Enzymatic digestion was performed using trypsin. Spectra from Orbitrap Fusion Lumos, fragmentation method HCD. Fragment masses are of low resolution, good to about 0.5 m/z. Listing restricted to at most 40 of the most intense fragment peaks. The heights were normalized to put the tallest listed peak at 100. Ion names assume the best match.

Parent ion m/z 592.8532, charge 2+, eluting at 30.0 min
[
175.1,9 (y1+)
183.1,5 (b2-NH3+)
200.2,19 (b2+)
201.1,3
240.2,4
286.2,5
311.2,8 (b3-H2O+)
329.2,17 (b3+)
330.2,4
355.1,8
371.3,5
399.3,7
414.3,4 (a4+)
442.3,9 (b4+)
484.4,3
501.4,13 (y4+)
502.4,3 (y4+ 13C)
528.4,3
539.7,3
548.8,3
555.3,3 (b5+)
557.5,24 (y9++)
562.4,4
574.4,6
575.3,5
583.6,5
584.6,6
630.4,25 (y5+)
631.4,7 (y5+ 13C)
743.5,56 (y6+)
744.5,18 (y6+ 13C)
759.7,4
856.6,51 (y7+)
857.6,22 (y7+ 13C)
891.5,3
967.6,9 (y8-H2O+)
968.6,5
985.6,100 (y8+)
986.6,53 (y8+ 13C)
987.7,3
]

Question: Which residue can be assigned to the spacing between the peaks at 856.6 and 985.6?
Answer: Observed difference: 129.0. Matching residue: glutamate (E). Residue mass: 129.0.

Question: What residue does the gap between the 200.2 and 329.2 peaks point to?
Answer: The spacing comes out at 129.0. That corresponds to glutamate (E), residue mass 129.0.

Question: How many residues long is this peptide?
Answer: Peptide length = 10 residues.

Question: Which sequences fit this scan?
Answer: AKEIIENIVR 0.99

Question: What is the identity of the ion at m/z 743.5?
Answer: The peak at m/z 743.5 is assigned to y6+, which represents the last 6 residues (IENIVR), charge 1+.